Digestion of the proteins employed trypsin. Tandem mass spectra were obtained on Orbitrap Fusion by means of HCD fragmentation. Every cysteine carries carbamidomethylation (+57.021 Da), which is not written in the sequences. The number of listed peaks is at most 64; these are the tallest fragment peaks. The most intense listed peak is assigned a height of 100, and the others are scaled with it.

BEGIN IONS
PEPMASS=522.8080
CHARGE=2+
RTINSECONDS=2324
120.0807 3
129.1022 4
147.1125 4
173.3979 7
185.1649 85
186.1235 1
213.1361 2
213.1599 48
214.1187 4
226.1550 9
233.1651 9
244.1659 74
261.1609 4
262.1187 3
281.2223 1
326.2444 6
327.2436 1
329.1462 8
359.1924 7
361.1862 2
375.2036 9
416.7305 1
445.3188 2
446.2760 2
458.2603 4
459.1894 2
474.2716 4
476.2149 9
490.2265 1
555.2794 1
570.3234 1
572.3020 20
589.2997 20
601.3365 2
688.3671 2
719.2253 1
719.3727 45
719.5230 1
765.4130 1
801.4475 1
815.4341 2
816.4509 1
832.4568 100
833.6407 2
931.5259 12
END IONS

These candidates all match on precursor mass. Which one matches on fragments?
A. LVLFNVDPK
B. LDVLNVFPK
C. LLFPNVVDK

(A)
Ion types: b and y; matched: 12 for A, 4 for B and 2 for C.

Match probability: 99%
Fragment annotation: 120.08 immonium F, 129.10 y1-H2O, 147.11 y1, 185.16 a2, 186.12 int(NV-CO), 213.16 b2, 214.12 int(NV), 226.16 y2-H2O, 233.17 int(LF-CO), 244.17 y2, 261.16 int(LF), 262.12 int(FN), 326.24 b3, 329.15 int(NVD), 359.19 y3, 361.19 int(FNV), 375.20 int(LFN), 416.73 y7 2+, 458.26 y4, 474.27 int(VLFN), 476.21 int(FNVD), 555.28 y5-NH3, 570.32 b5-NH3, 572.30 y5, 719.37 y6, 801.45 b7, 815.43 y7-NH3, 832.46 y7, 931.53 y8